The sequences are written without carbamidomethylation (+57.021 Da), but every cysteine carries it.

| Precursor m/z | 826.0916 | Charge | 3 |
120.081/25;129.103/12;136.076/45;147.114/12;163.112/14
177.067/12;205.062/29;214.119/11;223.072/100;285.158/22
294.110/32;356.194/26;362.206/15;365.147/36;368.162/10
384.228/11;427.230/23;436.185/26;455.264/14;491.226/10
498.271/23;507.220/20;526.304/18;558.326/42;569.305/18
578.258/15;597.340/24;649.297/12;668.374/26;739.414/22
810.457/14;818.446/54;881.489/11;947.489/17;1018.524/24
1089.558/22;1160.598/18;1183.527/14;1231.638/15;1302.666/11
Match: EAAAAAAAAVAAAAAAAAAAEPYPVSGAK and a sodium ion in place of a proton (+21.982 Da), position not fixed by the fragments
Match confidence: 90%
Competing matches: -
From protein: RNA demethylase ALKBH5 (ALKBH5, Q6P6C2) | Protein positions: 29-57 | Species: Homo sapiens | Observed mass: 2475.253 Da
Interpreted peaks:
120.081/25 = none;129.103/12 = y1-18;136.076/45 = Y immonium;147.114/12 = y1;163.112/14 = none
177.067/12 = none;205.062/29 = b2-18;214.119/11 = int. AAA;223.072/100 = b2;285.158/22 = int. AAAA
294.110/32 = b3;356.194/26 = none;362.206/15 = y4;365.147/36 = b4;368.162/10 = none
384.228/11 = none;427.230/23 = none;436.185/26 = b5;455.264/14 = none;491.226/10 = none
498.271/23 = none;507.220/20 = b6;526.304/18 = none;558.326/42 = y6;569.305/18 = none
578.258/15 = b7;597.340/24 = none;649.297/12 = b8;668.374/26 = none;739.414/22 = none
810.457/14 = none;818.446/54 = y8;881.489/11 = none;947.489/17 = y9;1018.524/24 = y10
1089.558/22 = y11;1160.598/18 = y12;1183.527/14 = none;1231.638/15 = y13;1302.666/11 = y14

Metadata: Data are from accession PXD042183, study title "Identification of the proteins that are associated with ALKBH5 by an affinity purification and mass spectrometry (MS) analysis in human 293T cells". Sample: Homo sapiens. Conditions of this sample: strain: HEK293T; material: nuclear extract; genotype: overexpression of HA-tagged ALKBH5; treatment: anti-HA affinity purification (bait HA-ALKBH5); medium: DMEM with 10% fetal bovine serum; extract: anti-HA immunoprecipitate, in-gel. Digestion enzyme: trypsin. Spectra were recorded on Q Exactive using HCD fragmentation.